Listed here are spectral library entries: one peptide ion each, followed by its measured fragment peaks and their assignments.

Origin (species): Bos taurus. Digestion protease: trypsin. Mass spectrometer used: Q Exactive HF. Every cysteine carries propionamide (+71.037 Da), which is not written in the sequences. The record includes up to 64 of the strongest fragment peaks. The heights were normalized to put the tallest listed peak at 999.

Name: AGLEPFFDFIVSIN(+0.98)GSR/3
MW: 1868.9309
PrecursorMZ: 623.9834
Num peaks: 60
129.102 301
130.086 121
136.075 418
141.102 154
143.118 182
143.596 96
147.113 180
147.157 88
157.133 161
158.091 113 y1-NH3
159.091 268
169.097 154
169.133 102
171.113 240
173.128 279
175.089 229
175.118 355 y1
185.165 196
187.108 138
187.144 139
197.128 121
199.180 122
201.124 204
203.085 203
215.138 124
221.129 170
225.099 129
233.164 113
242.150 224 b3
243.134 139
245.129 118
271.175 103
279.614 93
288.202 210
294.183 126
303.561 199
319.173 490 y3
343.199 127 a4
371.194 168 b4
417.171 120 y4-NH3
434.200 997 y4
494.251 103
507.223 344 internal-PFFD
547.282 384 y5
556.292 149
634.316 999 y6
654.287 134 internal-PFFDF
655.365 145
733.383 843 y7
753.847 126
760.394 111
767.391 243
775.395 135
777.440 132
789.381 121
848.485 283
851.462 150
863.454 176
949.531 115
1024.476 198 b9
Chance of being right: 99%

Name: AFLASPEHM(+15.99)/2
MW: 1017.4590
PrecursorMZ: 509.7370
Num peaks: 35
72.081 427
84.081 401
86.097 999 L/I immonium
110.071 214 H immonium
120.081 567 F immonium
129.102 422
130.087 103
136.075 119
147.112 185
165.706 89
175.119 134
185.128 92 internal-LA
191.118 869 a2
199.181 147
212.972 358
219.113 958 b2
233.165 118 internal-FL-CO
261.158 154 internal-FL
303.111 280 y2
303.561 137
332.196 245 b3
373.207 122
474.717 116
492.246 104
501.266 176
529.206 372 y4
598.270 137
616.241 491 y5
669.262 105 y6-H2O
678.327 97
687.279 335 y6
736.365 116 y7-CH4SO
771.826 94
791.407 179
800.355 269 y7
Chance of being right: 95%